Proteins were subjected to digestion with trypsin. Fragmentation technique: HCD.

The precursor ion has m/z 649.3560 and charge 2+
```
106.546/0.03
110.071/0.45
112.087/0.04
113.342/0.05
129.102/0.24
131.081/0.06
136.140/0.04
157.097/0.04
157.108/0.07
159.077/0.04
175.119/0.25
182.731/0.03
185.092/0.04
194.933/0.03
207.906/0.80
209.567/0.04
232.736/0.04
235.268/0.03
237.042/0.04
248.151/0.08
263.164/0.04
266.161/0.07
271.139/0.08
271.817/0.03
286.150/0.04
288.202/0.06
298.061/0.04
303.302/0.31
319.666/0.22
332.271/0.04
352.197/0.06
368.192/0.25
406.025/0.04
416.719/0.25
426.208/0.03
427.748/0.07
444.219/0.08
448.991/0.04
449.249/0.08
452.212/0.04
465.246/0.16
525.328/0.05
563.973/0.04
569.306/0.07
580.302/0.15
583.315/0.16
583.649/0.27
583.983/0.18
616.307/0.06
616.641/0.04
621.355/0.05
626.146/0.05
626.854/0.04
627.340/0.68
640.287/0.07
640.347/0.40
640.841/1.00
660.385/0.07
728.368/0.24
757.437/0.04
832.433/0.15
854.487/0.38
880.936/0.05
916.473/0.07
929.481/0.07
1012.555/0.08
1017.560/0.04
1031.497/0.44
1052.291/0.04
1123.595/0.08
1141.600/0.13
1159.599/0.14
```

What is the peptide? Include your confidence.
- REGTPPPPPPPR, probability 99%

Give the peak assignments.
immonium R-NH3 at 112.087 | y1-H2O at 157.108 | y1 at 175.119 | b2 at 286.150 | b6++ at 319.666 | y3-NH3 at 352.197 | b7++ at 368.192 | b8++ at 416.719 | b4-H2O at 426.208 | y8++ at 427.748 | b4 at 444.219 | y4-NH3 at 449.249 | b9++ at 465.246 | precursor-H2O++ at 640.347 | precursor-NH3++ at 640.841 | y6 at 660.385 | y7 at 757.437 | b8 at 832.433 | y8 at 854.487 | b9 at 929.481 | y10 at 1012.555 | b11 at 1123.595 | y11 at 1141.600

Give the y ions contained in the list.
y1, y6, y7, y8, y10 and y11.

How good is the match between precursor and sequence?
Expected m/z 649.3542; deviation +2.8 ppm.

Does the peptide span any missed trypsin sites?
It contains 1, located after R1.

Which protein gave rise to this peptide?
Nuclear receptor corepressor 2 (Ncor2, Q9WU42), residues 1347 to 1358.